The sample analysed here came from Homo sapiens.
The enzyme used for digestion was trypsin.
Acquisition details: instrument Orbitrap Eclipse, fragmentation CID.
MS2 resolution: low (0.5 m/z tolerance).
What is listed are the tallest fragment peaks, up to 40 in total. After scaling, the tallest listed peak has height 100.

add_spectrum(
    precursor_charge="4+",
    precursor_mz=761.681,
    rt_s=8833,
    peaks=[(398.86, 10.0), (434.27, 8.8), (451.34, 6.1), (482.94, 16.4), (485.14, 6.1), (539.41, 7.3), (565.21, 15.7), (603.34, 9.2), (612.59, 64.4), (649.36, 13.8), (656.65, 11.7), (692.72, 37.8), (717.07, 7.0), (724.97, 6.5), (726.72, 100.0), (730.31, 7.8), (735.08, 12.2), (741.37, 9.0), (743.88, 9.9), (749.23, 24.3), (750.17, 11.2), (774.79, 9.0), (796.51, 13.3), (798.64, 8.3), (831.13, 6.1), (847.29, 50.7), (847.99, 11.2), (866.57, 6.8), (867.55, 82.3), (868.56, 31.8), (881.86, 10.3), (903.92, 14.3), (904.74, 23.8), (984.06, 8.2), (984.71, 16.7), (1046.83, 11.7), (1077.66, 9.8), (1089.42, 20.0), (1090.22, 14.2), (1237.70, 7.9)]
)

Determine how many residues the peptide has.
Residues: 19.

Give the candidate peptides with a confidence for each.
[TMTpro]-SVSAFAPIC[Carbamidomethyl]NPVLC[Carbamidomethyl]PWGK[TMTpro]K[TMTpro] (0.99)

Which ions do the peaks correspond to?
ion	m/z
b5^2+	398.86
y1-17 or b6^2+	434.27
y1	451.34
b7^2+	482.94
b8^2+	539.41
y9^3+	565.21
y10^3+	603.34
y5^2+	612.59
b4	649.36
y11^3+	656.65
y6^2+	692.72
b11^2+	724.97
y13^3+	726.72
y7^2+	749.23
b12^2+	774.79
b5	796.51
y8^2+	798.64
b13^2+	831.13
y9^2+	847.29
y2-17	866.57
b6	867.55
b6 M+1	868.56
y10^2+	903.92
y11^2+	984.06
b8	1077.66
y13^2+	1089.42
b9	1237.70